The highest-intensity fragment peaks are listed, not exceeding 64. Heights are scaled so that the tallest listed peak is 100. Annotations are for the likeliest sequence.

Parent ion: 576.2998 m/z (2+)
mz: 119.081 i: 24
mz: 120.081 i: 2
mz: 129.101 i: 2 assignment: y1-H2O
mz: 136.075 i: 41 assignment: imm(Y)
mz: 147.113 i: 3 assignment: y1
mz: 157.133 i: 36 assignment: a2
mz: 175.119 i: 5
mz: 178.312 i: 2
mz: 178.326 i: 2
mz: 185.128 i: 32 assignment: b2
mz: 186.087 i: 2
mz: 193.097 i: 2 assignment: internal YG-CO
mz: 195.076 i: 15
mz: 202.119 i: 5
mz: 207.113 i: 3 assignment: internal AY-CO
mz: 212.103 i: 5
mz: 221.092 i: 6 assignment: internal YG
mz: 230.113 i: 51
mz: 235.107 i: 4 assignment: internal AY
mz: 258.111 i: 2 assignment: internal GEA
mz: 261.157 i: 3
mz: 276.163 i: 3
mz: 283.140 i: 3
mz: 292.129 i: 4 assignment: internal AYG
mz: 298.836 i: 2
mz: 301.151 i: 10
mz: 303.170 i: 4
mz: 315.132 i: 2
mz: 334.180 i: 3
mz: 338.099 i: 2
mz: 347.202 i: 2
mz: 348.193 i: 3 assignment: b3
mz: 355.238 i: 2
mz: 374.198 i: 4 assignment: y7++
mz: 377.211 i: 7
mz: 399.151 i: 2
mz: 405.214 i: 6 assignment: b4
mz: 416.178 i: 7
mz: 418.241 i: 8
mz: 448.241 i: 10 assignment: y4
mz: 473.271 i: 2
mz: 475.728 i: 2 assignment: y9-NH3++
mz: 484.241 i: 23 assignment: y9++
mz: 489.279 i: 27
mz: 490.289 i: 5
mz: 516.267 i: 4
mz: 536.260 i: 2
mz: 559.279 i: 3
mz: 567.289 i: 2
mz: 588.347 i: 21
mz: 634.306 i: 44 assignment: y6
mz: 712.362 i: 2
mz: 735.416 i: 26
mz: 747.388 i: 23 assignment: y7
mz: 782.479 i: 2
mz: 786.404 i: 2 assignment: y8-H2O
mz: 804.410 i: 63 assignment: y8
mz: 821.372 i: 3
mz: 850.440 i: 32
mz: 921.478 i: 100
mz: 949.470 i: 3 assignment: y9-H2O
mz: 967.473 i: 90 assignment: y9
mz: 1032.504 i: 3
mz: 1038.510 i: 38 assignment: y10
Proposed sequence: IAYGLGEATEK, confident, 99%
Elemental formula: C51H82N12O18; Theoretical neutral mass: 1150.5870 Da; Matched intensity: 52%; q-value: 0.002; Precursor neutral mass: 1150.585 Da; Stretches of unproven order: G6-E7, A8-E10

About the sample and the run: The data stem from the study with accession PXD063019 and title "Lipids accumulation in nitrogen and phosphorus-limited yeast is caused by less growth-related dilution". Organisms in this study: Yarrowia lipolytica and Rhodotorula toruloides. Sample details: strain: IFO0880; material: cells; method: label-free data-dependent acquisition, Orbitrap Fusion Lumos. Proteins were cut into peptides with trypsin. MS2 fragmentation method: HCD.